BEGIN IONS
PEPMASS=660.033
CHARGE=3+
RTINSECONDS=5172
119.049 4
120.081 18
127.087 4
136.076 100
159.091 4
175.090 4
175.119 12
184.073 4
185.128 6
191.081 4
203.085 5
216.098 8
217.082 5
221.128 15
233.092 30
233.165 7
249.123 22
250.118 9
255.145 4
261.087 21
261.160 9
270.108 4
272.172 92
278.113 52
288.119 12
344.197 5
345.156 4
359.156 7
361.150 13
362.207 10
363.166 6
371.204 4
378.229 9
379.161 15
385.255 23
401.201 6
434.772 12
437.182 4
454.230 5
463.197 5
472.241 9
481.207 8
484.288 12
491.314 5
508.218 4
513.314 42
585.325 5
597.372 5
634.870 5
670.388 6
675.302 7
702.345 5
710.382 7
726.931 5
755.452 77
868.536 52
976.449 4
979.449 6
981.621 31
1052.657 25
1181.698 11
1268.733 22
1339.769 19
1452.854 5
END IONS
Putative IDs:
- YNTFLASEALIK(+114.04)QIPR [0.99]
Mods: a diglycine remnant of ubiquitin on K12; Chemical formula: C90H144N24O26; Share of listed intensity explained: 88%; Cleavages seen: 14 of 15; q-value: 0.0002; Measured neutral mass: 1977.077 Da; Residues whose order the peaks leave open: Y1-N2
Peaks accounted for: imm. F (120.081) | imm. Y (136.076) | y1 (175.119) | int LA (185.128) | int NT (216.098) | int SE (217.082) | int TF-CO (221.128) | int FL-CO (233.165) | int TF (249.123) | a2 (250.118) | y2-NH3 (255.145) | b2-NH3 (261.087) | int FL (261.160) | int ASE-H2O (270.108) | y2 (272.172) | b2 (278.113) | int ASE (288.119) | int TFL-H2O (344.197) | int NTF-H2O (345.156) | int ASEA (359.156) | b3-H2O (361.150) | int TFL (362.207) | int NTF (363.166) | int K(+114.04)Q (371.204) | y5(2+) (378.229) | b3 (379.161) | y3 (385.255) | int LASE (401.201) | y6(2+) (434.772) | int IK(+114.04)Q (484.288) | y7(2+) (491.314) | b4-H2O (508.218) | y4 (513.314) | int LIK(+114.04)Q (597.372) | y10(2+) (634.870) | y11(2+) (670.388) | y12(2+) (726.931) | y5 (755.452) | y6 (868.536) | b9-H2O (979.449) | y7 (981.621) | y8 (1052.657) | y9 (1181.698) | y10 (1268.733) | y11 (1339.769) | y12 (1452.854)

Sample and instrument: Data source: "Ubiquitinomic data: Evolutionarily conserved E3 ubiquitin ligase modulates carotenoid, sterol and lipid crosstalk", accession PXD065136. Species sampled: Phaffia rhodozyma. Sample conditions: strain: CBS 6938; genotype: wild type; material: cells; time: 12 h culture; extract: K-ε-GG ubiquitin remnant peptide enrichment. Enzyme used for proteolysis: trypsin. For these measurements the instrument was Q Exactive HF-X and fragmentation was done by HCD.